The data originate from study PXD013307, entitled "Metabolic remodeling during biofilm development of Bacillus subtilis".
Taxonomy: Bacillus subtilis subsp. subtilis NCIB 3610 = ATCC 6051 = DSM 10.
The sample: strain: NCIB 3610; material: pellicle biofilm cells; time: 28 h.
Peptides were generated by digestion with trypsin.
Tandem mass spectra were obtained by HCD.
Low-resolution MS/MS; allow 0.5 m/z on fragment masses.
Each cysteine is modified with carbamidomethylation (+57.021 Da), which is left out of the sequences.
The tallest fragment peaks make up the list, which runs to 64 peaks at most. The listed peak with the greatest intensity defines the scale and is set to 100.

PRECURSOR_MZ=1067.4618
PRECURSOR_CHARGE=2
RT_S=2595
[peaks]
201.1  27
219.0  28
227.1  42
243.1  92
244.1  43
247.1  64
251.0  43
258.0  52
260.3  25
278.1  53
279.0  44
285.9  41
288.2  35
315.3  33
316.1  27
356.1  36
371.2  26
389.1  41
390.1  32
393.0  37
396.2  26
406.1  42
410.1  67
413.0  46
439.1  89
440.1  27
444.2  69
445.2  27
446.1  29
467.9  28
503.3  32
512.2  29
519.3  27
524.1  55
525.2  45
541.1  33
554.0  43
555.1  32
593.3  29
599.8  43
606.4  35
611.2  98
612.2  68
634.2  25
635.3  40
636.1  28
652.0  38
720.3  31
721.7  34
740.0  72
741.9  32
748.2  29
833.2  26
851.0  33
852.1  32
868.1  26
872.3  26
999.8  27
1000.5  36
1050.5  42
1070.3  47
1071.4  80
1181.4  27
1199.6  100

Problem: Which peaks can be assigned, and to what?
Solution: 439.1 = y3, 554.0 = y4, 611.2 = y5, 740.0 = y6, 868.1 = y7, 1070.3 = y9, 1199.6 = y10, 741.9 = y13^2+, 247.1 = b2, 410.1 = b3, 524.1 = b4, 652.0 = b5, 593.3 = y5-18, 1181.4 = y10-18, 634.2 = b5-18, 748.2 = b6-17, 219.0 = a2, 440.1 = y3 M+1

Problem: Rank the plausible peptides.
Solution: MDYNQLGIEAMQEGDYEK - almost certain